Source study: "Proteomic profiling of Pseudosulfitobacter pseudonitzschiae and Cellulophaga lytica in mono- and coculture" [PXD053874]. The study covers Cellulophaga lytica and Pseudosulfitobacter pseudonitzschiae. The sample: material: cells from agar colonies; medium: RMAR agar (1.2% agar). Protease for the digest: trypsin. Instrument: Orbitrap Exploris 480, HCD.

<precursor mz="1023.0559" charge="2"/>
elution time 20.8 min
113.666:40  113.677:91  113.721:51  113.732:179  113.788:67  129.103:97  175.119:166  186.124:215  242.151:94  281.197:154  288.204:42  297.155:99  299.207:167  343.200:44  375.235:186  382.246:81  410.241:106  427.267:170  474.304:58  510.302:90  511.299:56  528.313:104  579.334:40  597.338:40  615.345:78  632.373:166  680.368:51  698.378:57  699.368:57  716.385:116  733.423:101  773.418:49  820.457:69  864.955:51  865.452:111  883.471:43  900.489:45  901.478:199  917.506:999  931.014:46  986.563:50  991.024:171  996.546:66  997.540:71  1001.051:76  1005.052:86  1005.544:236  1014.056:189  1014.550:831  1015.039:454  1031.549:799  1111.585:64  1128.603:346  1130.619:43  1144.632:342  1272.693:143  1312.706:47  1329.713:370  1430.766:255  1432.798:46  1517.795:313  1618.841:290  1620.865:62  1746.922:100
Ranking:
1. GKIQTSTGQINPSTGTVSLR (99%)
Modified residues: none | Chemical formula: C85H149N27O31 | Monoisotopic mass: 2044.0913 Da | Mass error: +2.9 ppm | Intensity explained: 76% | Species: Cellulophaga lytica | Precursor neutral mass: 2044.097 Da
Ions assigned:
y1 175.119
b2 186.124
IQ internal 242.151
b3-H2O 281.197
y2 288.204
b3 299.207
IQT internal 343.200
y3 375.235
b4-NH3 410.241
b4 427.267
y4 474.304
b5-H2O 510.302
b5 528.313
b6-H2O 597.338
b6 615.345
y6 632.373
b7-H2O 698.378
b7-NH3 699.368
y7 733.423
b8 773.418
y8 820.457
y17-H2O++ 864.955
b9-H2O 883.471
y9-NH3 900.489
b9 901.478
y9 917.506
a10 986.563
b10-H2O 996.546
b10-NH3 997.540
p-H2O++ 1014.056
b10 1014.550
y10 1031.549
b11-NH3 1111.585
b11 1128.603
y11 1144.632
y12 1272.693
y13 1329.713
y14 1430.766
y15 1517.795
y16 1618.841